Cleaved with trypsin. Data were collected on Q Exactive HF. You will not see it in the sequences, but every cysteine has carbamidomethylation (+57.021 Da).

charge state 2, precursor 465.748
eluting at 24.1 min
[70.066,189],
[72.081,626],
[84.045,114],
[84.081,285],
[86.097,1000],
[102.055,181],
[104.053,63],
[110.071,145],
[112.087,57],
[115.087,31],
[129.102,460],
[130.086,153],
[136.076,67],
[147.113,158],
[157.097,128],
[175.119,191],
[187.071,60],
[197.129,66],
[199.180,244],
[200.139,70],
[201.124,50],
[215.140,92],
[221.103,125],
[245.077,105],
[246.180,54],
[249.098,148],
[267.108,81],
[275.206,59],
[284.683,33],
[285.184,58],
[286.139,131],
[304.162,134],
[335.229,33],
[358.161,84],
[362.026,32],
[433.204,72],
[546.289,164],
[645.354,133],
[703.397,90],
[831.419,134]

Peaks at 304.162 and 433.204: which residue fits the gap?
The residue matching the gap of 129.042 is glutamate (E), residue mass 129.043.

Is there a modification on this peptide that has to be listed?
No, none to report.

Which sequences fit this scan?
VADVLEER
Est. probability: 0.99

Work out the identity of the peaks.
mz,ion
86.10,imm L/I
72.08,imm V
175.12,y1
102.06,imm E
546.29,y4
304.16,y2
831.42,y7
645.35,y5
286.14,b3
84.05,imm E-H2O
433.20,y3
187.07,internal-AD
112.09,imm R-NH3